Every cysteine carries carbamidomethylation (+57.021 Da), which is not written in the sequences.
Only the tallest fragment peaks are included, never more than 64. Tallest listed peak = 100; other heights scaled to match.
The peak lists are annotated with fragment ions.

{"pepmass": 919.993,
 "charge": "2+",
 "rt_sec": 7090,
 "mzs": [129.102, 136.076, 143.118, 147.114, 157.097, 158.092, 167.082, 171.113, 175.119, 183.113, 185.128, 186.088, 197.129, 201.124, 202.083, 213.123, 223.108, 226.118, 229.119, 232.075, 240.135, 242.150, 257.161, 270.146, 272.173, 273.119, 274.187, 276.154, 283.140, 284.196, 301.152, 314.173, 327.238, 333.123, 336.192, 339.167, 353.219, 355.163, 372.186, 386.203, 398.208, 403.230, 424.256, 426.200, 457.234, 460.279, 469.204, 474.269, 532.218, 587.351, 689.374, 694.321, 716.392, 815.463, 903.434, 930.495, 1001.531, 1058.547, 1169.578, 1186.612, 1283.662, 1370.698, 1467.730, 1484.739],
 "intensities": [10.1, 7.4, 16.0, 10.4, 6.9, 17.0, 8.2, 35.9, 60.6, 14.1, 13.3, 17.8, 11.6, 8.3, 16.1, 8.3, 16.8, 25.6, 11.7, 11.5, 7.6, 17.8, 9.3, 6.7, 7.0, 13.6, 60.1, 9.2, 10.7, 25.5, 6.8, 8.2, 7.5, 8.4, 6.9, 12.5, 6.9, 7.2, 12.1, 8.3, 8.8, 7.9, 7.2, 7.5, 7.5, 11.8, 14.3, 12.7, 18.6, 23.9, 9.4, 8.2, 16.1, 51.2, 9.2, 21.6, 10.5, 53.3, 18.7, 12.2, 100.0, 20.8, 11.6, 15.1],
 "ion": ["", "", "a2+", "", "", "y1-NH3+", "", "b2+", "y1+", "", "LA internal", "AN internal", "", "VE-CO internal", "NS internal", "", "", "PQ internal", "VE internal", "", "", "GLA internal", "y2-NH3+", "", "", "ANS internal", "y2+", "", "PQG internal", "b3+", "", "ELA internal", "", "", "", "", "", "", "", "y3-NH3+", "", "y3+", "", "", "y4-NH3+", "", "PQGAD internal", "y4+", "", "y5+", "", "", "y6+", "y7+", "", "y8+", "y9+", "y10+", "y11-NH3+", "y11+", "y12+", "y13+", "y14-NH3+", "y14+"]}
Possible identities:
  LGLANSPQGADVELAEVR | near certain
Molecular formula: C78H131N23O28
Calculated mass: 1837.9534 Da
Matched intensity: 73%
Measured neutral mass: 1837.971 Da
Residues whose order the peaks leave open: L1-G2

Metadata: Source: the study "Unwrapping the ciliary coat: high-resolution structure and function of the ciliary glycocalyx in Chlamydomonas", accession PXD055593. Species sampled: Chlamydomonas reinhardtii. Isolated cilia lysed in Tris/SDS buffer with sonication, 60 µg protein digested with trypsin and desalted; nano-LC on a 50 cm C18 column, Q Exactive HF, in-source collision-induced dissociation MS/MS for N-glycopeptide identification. Sample details: strain: M32; genotype: wild type; material: isolated cilia. Protein digestion was performed with trypsin. Spectra were acquired by HCD fragmentation; the instrument was Q Exactive HF.